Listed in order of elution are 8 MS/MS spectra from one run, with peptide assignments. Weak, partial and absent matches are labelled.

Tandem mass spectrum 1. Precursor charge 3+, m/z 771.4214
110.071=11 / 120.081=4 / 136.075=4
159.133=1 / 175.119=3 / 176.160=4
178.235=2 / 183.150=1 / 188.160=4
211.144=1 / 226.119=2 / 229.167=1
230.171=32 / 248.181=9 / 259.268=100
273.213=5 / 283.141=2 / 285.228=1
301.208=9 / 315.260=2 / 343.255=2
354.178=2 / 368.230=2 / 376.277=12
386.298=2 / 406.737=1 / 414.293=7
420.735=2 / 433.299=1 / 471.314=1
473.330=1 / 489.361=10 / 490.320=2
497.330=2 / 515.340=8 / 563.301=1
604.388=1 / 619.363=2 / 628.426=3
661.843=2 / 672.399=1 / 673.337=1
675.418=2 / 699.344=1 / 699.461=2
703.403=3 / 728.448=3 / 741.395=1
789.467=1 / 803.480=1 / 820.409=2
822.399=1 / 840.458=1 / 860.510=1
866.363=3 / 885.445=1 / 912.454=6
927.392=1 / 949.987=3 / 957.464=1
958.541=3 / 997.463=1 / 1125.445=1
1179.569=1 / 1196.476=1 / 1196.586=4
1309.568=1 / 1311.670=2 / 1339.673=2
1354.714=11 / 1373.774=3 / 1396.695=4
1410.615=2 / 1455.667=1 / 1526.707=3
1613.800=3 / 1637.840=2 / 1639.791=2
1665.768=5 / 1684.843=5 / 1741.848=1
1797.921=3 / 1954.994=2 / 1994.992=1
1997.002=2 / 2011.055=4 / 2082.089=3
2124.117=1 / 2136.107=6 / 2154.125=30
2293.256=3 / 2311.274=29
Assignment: unassigned

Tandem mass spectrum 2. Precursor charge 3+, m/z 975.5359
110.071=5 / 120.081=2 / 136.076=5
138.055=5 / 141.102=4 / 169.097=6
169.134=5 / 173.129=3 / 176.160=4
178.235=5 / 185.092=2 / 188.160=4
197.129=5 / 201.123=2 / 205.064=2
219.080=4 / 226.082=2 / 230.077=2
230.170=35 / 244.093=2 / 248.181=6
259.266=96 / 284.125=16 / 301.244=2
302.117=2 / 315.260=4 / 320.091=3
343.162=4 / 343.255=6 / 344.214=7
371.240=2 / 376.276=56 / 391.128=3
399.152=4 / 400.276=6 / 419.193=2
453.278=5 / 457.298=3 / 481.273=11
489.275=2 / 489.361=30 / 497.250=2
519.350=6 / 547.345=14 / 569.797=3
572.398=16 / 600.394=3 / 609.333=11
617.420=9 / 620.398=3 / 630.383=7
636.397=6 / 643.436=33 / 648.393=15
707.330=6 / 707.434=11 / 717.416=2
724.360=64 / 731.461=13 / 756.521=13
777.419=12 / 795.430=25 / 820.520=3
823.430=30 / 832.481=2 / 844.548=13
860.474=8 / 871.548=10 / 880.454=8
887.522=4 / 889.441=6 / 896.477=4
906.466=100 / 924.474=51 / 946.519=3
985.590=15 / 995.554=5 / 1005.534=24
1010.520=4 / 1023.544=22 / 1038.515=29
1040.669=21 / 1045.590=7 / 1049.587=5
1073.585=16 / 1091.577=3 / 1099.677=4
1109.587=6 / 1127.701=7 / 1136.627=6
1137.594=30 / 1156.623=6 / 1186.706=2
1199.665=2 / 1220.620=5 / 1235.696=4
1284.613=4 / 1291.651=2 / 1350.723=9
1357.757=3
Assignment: [+229.1629]-NHQDVTVIVDPADYSPVLNQIK[+229.1629] as its M+1 isotope
Probability: 0.99
Chemical formula: C125[13C]8H213N31[15N]2O40; Matched intensity: 56%; Order not fixed by the main ion series: P11-Y14, P16-V17
Identified fragments:
110.071,immonium H
136.076,immonium Y
141.102,internal-PA-CO
169.097,internal-PA
169.134,internal-PV-CO
173.129,internal-VT-CO
185.092,internal-SP
197.129,internal-PV
201.123,internal-VT
230.170,cleaved tag
244.093,internal-QD
284.125,internal-DPA
343.162,internal-QDV
344.214,b1
376.276,y1
399.152,internal-DPAD
453.278,a2
481.273,b2
489.361,y2
600.394,y3-NH3
609.333,b3
617.420,y3
707.330,b4-NH3
724.360,b4
731.461,y4
795.430,a5
823.430,b5
844.548,y5
896.477,a6
906.466,b6-H2O
924.474,b6
995.554,a7
1005.534,b7-H2O
1023.544,b7
1040.669,y7
1127.701,y8
1136.627,b8
1235.696,b9
1350.723,b10

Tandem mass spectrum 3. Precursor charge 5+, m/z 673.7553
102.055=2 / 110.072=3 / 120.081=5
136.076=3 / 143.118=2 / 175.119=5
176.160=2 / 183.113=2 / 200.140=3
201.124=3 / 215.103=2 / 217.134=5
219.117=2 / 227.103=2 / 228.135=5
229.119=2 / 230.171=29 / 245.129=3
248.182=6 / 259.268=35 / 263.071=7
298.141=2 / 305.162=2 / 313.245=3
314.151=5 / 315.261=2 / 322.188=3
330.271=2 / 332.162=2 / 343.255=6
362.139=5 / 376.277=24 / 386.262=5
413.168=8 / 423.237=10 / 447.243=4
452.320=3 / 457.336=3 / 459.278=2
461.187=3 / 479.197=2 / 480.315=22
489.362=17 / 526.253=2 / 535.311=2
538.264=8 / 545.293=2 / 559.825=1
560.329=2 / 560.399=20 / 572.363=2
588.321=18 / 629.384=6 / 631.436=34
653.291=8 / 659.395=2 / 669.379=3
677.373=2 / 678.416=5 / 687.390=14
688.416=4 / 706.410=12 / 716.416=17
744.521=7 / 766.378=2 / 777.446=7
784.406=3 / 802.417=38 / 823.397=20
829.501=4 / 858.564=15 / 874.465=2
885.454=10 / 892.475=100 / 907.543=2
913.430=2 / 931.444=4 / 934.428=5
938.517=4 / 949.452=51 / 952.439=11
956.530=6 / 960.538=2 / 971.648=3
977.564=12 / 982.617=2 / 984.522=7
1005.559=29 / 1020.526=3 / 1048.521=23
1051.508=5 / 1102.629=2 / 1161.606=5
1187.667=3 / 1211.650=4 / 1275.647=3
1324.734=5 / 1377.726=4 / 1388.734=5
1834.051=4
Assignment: [+229.1629]-LHPEADLISGDVK[+229.1629]PFSM[+15.9949]VEGLDDTFR as its M+2 isotope
Probability: 0.99
Chemical formula: C144[13C]8H238N34[15N]2O47S; Matched intensity: 43%; Order not fixed by the main ion series: P3-E4, S9-D11, V12-K13, P14-M17
Identified fragments:
102.055,immonium E
110.072,immonium H
120.081,immonium F
175.119,y1
230.171,cleaved tag
298.141,internal-PEA
305.162,y2-NH3
314.151,internal-PFS-H2O
315.261,a1
322.188,y2
332.162,internal-PFS
343.255,b1
413.168,internal-PEAD
423.237,y3
452.320,a2
479.197,internal-PFSM[+15.9949]
480.315,b2
526.253,y9^2+
538.264,y4
559.825,b8^2+
560.329,b8^2+ isotope
572.363,internal-DVK[+229.1629]
629.384,internal-GDVK[+229.1629]
653.291,y5
678.416,a4
706.410,b4
766.378,y6
777.446,b5
823.397,y7
874.465,b6-H2O
892.475,b6
934.428,y8-H2O
952.439,y8
977.564,a7
1005.559,b7
1051.508,y9
1187.667,b9-H2O
1377.726,b11
1834.051,b13

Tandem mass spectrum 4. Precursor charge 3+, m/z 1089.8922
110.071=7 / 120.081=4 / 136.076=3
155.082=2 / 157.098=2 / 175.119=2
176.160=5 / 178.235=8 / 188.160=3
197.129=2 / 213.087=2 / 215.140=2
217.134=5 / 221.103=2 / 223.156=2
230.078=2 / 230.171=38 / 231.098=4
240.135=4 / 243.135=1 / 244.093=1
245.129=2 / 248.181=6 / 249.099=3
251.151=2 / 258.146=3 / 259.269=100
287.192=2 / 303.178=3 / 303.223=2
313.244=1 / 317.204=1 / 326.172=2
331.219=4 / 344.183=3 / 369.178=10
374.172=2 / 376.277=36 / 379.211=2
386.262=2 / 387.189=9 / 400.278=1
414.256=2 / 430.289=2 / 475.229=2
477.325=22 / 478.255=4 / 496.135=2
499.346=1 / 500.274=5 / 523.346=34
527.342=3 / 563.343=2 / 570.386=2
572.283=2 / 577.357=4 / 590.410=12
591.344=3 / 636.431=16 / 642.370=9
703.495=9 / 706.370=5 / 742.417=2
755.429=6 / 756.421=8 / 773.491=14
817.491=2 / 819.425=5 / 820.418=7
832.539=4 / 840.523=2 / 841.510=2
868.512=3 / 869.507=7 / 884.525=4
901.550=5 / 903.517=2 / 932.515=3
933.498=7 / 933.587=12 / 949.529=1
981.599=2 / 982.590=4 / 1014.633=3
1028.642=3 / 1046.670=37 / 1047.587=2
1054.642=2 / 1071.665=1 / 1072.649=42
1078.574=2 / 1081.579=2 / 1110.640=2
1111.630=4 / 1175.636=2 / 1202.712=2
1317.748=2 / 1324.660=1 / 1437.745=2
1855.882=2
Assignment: unassigned

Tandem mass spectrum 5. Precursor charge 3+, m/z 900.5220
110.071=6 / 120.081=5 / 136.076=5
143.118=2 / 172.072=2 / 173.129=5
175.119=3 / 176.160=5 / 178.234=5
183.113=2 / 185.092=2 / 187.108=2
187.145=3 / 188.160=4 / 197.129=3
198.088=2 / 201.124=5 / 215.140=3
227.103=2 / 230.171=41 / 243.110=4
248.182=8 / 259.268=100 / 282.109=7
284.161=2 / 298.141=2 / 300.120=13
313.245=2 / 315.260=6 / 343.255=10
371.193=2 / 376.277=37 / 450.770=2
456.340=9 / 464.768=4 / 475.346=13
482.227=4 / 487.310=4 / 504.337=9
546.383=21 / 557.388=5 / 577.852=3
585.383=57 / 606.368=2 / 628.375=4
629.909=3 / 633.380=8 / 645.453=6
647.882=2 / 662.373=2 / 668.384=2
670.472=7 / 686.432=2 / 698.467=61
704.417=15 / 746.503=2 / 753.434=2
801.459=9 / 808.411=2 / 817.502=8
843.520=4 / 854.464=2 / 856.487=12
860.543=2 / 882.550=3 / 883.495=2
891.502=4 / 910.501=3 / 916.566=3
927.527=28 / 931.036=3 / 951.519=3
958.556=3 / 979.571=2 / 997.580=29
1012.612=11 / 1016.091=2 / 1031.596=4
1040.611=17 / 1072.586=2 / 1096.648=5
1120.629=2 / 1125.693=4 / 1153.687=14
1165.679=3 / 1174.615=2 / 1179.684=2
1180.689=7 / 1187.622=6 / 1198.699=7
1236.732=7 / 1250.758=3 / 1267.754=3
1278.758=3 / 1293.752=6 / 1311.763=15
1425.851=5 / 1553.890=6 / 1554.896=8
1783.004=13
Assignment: [+229.1629]-REVQNAILTGIELDVLAEQK[+229.1629] as its M+2 isotope
Probability: 0.99
Chemical formula: C113[13C]8H207N29[15N]2O37; Matched intensity: 35%; Order not fixed by the main ion series: R1-N5, T9-G10, I11-E12
Identified fragments:
230.171,cleaved tag
376.277,y1
504.337,y2
633.380,y3
704.417,y4
817.502,y5
856.487,b5
891.502,b14^2+
910.501,b6-NH3
916.566,y6
927.527,b6
997.580,b16^2+
1012.612,a7
1031.596,y7
1040.611,b7
1125.693,a8
1153.687,b8
1236.732,b9-H2O
1293.752,b10-H2O
1311.763,b10
1553.890,b12
1554.896,b12 isotope

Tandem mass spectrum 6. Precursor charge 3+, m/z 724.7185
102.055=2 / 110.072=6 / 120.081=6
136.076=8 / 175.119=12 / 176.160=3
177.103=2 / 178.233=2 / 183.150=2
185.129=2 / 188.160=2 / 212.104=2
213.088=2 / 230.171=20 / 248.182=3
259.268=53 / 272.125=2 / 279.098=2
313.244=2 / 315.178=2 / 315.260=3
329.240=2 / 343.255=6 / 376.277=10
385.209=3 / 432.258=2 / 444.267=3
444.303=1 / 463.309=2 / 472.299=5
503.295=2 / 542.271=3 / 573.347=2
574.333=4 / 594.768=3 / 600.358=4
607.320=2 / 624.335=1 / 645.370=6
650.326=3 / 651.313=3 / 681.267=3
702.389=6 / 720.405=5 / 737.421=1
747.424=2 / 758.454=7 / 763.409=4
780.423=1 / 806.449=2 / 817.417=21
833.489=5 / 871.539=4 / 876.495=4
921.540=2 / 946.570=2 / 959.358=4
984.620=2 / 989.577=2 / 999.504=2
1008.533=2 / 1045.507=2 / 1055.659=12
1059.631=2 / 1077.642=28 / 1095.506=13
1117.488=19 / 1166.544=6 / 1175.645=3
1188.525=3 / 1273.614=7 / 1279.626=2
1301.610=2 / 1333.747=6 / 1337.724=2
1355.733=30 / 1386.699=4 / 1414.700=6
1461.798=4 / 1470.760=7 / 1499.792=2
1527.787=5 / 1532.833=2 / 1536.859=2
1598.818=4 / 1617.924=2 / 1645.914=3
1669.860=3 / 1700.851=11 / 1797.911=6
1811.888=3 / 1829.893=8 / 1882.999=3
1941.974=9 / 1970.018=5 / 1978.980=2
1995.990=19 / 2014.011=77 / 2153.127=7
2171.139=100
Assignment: [+229.1629]-LETEDYDAIILAAAGLSR with a sodium ion in place of a proton (+21.982 Da); the site is not settled
Probability: 0.90
Identified fragments:
102.055,immonium E
136.076,immonium Y
175.119,y1
230.171,cleaved tag
315.260,a1
343.255,b1
432.258,y4
444.303,a2
472.299,b2
503.295,y5
573.347,b3
574.333,y6
645.370,y7
702.389,b4
758.454,y8
817.417,b5
871.539,y9
984.620,y10
1055.659,y11
1117.488,b7
1175.645,y12-NH3
1188.525,b8
1273.614,a9
1301.610,b9
1337.724,y13-H2O
1355.733,y13
1386.699,a10
1414.700,b10
1470.760,y14
1499.792,a11
1527.787,b11
1598.818,b12
1669.860,b13
1700.851,y16
1797.911,b15
1811.888,y17-H2O
1829.893,y17

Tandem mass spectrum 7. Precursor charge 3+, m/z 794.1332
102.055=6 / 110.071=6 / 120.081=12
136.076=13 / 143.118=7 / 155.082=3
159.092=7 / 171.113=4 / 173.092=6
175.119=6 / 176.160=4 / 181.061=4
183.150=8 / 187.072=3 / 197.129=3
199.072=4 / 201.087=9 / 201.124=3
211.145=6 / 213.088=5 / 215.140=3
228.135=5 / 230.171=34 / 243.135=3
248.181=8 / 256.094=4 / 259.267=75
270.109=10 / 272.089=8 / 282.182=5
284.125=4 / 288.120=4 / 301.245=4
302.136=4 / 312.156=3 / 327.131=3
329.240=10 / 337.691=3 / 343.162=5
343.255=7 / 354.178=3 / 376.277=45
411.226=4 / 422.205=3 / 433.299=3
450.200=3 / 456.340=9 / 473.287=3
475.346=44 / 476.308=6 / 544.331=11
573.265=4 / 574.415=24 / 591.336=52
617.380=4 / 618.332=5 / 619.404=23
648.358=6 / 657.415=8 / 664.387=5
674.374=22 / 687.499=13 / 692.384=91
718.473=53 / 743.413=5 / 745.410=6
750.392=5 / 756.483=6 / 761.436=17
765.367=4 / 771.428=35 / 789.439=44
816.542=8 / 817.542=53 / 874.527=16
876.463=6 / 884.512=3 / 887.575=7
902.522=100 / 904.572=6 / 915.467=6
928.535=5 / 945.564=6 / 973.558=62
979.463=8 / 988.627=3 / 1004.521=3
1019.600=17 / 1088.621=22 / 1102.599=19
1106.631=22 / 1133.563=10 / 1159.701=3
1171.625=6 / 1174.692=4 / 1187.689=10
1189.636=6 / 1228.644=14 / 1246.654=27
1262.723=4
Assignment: [+229.1629]-IIYVVSDSVGETAELVVK[+229.1629] as its M+1 isotope
Probability: 0.99
Chemical formula: C103[13C]8H185N21[15N]2O33; Matched intensity: 33%; Order not fixed by the main ion series: none
Identified fragments:
102.055,immonium E
136.076,immonium Y
230.171,cleaved tag
270.109,internal-GET-H2O
284.125,internal-VSD-H2O
288.120,internal-GET
302.136,internal-VSD
343.255,b1
376.277,y1
456.340,b2
475.346,y2
574.415,y3
619.404,b3
687.499,y4
718.473,b4
816.542,y5
817.542,b5
887.575,y6
904.572,b6
988.627,y7
1019.600,b7
1088.621,b8-H2O
1106.631,b8
1174.692,y9
1187.689,b9-H2O
1262.723,b10

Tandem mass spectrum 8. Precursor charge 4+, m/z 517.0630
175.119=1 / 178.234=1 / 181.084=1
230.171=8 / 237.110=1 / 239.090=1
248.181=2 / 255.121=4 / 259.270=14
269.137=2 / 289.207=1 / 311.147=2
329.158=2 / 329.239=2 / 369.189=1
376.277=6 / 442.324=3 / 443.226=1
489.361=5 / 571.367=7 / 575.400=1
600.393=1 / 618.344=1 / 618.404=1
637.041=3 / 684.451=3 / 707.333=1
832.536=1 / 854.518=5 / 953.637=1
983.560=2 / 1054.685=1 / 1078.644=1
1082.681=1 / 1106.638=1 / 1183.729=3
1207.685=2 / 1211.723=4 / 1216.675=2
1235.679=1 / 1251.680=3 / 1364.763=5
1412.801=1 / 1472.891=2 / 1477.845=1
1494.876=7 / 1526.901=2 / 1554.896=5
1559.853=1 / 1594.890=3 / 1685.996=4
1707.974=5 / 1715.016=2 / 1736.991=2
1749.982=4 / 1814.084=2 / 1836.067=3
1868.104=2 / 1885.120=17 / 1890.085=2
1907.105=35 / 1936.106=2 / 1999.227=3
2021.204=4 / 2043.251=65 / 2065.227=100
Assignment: [+229.1629]-VLEIIREELTEIK[+229.1629], carrying a sodium ion in place of a proton (+21.982 Da) at an undetermined site
Probability: 0.40
Identified fragments:
230.171,cleaved tag
329.239,b1
376.277,y1
442.324,b2
489.361,y2
571.367,b3
684.451,b4
854.518,y5
953.637,b6
983.560,y6
1054.685,a7
1082.681,b7
1183.729,a8
1211.723,b8
1251.680,y8-NH3
1364.763,y9-NH3
1477.845,y10-NH3
1494.876,y10
1559.853,b11-NH3
1736.991,y12
2065.227,parent

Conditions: Species sampled: Bacillus subtilis PY79. Recorded for this sample: strain: PY79; material: mature spores; extract: high pH reversed-phase peptide fraction; fraction: 4. Protein cleavage by trypsin. MS instrument: Orbitrap Fusion.